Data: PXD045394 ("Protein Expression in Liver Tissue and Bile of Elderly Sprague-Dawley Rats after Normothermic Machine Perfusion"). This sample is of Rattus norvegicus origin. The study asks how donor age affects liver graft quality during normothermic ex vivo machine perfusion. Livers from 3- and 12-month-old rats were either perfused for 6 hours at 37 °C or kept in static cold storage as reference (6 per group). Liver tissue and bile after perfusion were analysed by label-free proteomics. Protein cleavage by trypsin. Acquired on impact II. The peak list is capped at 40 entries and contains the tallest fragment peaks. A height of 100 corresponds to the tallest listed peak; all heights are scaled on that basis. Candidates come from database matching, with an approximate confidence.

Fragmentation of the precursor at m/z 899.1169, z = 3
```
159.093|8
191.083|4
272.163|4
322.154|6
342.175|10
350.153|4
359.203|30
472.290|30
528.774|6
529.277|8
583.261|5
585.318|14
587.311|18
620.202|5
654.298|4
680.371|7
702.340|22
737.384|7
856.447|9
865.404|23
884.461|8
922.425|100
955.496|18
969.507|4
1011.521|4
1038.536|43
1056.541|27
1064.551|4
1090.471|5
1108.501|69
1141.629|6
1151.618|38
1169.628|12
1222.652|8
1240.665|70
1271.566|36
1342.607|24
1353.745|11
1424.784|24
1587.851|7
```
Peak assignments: 359.203 (y3 +PSR), 472.290 (y4 +L), 587.311 (y5 +D), 702.340 (y6 +D), 865.404 (y7 +Y), 922.425 (y8 +G), 1108.501 (y9 +W), 1271.566 (y10 +Y), 1342.607 (y11 +A), 272.163 (b3 +ASL), 680.371 (b7), 884.461 (b9 +GF), 955.496 (b10 +A), 1056.541 (b11 +T), 528.774 (b11++), 1169.628 (b12 +L), 585.318 (b12++), 1240.665 (b13 +A), 1353.745 (b14 +L), 1424.784 (b15 +A), 1587.851 (b16 +Y), 342.175 (y3-NH3), 1038.536 (b11-H2O), 1151.618 (b12-H2O), 1222.652 (b13-H2O), 1141.629 (a12), 159.093 (imm(W))
Sequence: ASLLASHGFATLALAYWGYDDLPSR (near certain, 99%)
Molecular formula: C125H183N31O36
Backbone bonds with an ion: 16 of 24
From protein: Bile acid-CoA:amino acid N-acyltransferase (Baat, Q63276)
Precursor neutral mass: 2694.329 Da
Stretches of unproven order: A1-L3, L4-H7, G8-F9, P23-R25